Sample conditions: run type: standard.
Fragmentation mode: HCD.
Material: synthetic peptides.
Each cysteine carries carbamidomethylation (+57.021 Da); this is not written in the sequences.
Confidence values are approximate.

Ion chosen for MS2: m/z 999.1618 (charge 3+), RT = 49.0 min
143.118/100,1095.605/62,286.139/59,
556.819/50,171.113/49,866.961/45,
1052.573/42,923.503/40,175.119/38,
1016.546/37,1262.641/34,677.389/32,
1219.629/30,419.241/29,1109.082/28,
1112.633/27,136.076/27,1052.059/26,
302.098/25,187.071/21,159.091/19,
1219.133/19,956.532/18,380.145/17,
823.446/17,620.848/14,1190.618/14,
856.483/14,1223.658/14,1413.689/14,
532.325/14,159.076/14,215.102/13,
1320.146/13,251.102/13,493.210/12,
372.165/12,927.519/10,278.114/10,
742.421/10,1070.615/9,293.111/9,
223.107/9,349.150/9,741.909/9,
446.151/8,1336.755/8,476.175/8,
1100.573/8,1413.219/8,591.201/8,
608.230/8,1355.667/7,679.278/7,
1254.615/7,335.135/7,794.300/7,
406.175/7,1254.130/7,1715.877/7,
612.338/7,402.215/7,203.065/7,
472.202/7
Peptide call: AVDADSGYNAWLSYELQPAAGGARIPFR, very high
Modified residues: none
Chemical formula: C135H199N37O41
Monoisotopic mass: 2994.4624 Da
Explained intensity: 87%
Observed mass: 2994.464 Da
Order not shown by the fragments: A1-V2, P18-R24, P26-F27
Assigned peaks: 136.076 imm(Y) | 143.118 a2 | 159.076 int(DA-CO) | 159.091 imm(W) | 171.113 b2 | 175.119 y1 | 187.071 int(DA) | 203.065 int(DS) | 215.102 int(VD) | 223.107 int(SY-CO) | 251.102 int(SY) | 278.114 int(YN) | 286.139 b3 | 293.111 int(YE) | 302.098 int(DAD) | 335.135 int(GYN) | 349.150 int(YNA) | 372.165 int(NAW) | 380.145 int(SYE) | 402.215 y3-NH3 | 406.175 int(GYNA) | 419.241 y3 | 472.202 b5 | 532.325 y4 | 556.819 y11++ | 612.338 y12-NH3++ | 620.848 y12++ | 677.389 y13++ | 741.909 y14++ | 823.446 y15++ | 856.483 y8-NH3 | 866.961 y16++ | 923.503 y17++ | 927.519 y9-NH3 | 1016.546 y18++ | 1052.059 y19++ | 1095.605 y11-NH3 | 1100.573 y20-NH3++ | 1109.082 y20++ | 1112.633 y11 | 1190.618 y21++ | 1219.133 y22++ | 1219.629 y22++ isotope | 1223.658 y12-NH3 | 1254.130 y23-NH3++ | 1262.641 y23++ | 1320.146 y24++ | 1336.755 y13-NH3 | 1355.667 y25++ | 1715.877 y16-NH3